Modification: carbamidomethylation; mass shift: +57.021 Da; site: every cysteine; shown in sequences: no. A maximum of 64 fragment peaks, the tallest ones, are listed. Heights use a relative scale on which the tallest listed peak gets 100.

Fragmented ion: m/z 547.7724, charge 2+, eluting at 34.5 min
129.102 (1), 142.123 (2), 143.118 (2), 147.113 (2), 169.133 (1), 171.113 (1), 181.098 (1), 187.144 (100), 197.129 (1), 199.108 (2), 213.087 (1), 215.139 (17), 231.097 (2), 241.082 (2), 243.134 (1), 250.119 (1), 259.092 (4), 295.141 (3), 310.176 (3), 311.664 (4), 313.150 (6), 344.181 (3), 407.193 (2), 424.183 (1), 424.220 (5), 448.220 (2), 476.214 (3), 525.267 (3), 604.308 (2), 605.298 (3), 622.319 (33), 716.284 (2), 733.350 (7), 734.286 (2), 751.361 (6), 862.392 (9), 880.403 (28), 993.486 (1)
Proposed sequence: TIEEPTNYK - very strong, 99%
Modifications: none
Monoisotopic mass: 1093.5292 Da
Bond coverage: 8 of 8
Neutral mass: 1093.530 Da
Residues the ladder does not order: none
Explained peaks:
| m/z | ion |
|---|---|
| 129.10 | y1-H2O |
| 147.11 | y1 |
| 171.11 | int PT-CO |
| 181.10 | int PT-H2O |
| 187.14 | a2 |
| 197.13 | b2-H2O |
| 199.11 | int PT |
| 215.14 | b2 |
| 231.10 | int EE-CO |
| 241.08 | int EE-H2O |
| 243.13 | int IE |
| 259.09 | int EE |
| 295.14 | int PTN-H2O |
| 310.18 | y2 |
| 311.66 | y5 2+ |
| 313.15 | int PTN |
| 344.18 | b3 |
| 407.19 | y3-NH3 |
| 424.22 | y3 |
| 476.21 | int PTNY |
| 525.27 | y4 |
| 604.31 | y5-H2O |
| 605.30 | y5-NH3 |
| 622.32 | y5 |
| 733.35 | y6-H2O |
| 751.36 | y6 |
| 862.39 | y7-H2O |
| 880.40 | y7 |
| 993.49 | y8 |

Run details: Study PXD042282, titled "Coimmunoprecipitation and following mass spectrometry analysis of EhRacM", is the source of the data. Taxonomy: Entamoeba histolytica HM-1:IMSS. Recorded for this sample: strain: HM-1:IMSS; material: trophozoites; genotype: empty vector (pEhEx-HA mock); treatment: DSP crosslinking; medium: BIS medium; extract: anti-HA co-immunoprecipitation eluate. The digesting enzyme was trypsin. MS/MS acquired on Orbitrap Fusion Lumos.